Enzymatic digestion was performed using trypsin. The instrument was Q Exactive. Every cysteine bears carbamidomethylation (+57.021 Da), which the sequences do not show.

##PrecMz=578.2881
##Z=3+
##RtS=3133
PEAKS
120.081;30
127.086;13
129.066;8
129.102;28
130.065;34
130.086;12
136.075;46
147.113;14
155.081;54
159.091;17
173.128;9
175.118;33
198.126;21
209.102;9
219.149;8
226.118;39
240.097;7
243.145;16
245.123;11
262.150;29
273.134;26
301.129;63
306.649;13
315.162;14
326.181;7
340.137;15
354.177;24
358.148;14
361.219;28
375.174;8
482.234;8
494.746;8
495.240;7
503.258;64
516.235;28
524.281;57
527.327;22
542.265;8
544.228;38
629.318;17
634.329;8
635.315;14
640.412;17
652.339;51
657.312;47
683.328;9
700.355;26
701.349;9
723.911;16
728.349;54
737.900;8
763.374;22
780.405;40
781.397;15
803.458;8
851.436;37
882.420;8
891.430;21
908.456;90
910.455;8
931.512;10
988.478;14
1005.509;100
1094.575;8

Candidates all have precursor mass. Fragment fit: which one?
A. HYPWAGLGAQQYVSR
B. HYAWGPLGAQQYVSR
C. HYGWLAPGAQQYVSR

Which one? C, HYGWLAPGAQQYVSR.

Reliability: 0.99
Assignments: int. PG-CO at 127.086 | int. GA at 129.066 | imm Y at 136.075 | int. PG at 155.081 | imm W at 159.091 | y1 at 175.118 | int. APG at 226.118 | y2-NH3 at 245.123 | y2 at 262.150 | a2 at 273.134 | b2 at 301.129 | b3-H2O at 340.137 | int. PGAQ at 354.177 | b3 at 358.148 | y3 at 361.219 | int. PGAQQ at 482.234 | y9-NH3(2+) at 494.746 | y9(2+) at 503.258 | a4 at 516.235 | y4 at 524.281 | b4 at 544.228 | a5 at 629.318 | y5-H2O at 634.329 | y5-NH3 at 635.315 | y5 at 652.339 | b5 at 657.312 | a6 at 700.355 | b6 at 728.349 | y6-NH3 at 763.374 | y6 at 780.405 | y7 at 851.436 | b8 at 882.420 | y8-NH3 at 891.430 | y8 at 908.456 | y9-NH3 at 988.478 | y9 at 1005.509
Looks chimeric with: RISGLIYEETRGVLK, charge 3, m/z 578.67; its peaks: y1 at 147.113 | b5 at 527.327 | b6 at 640.412 | y8 at 931.512 | y9 at 1094.575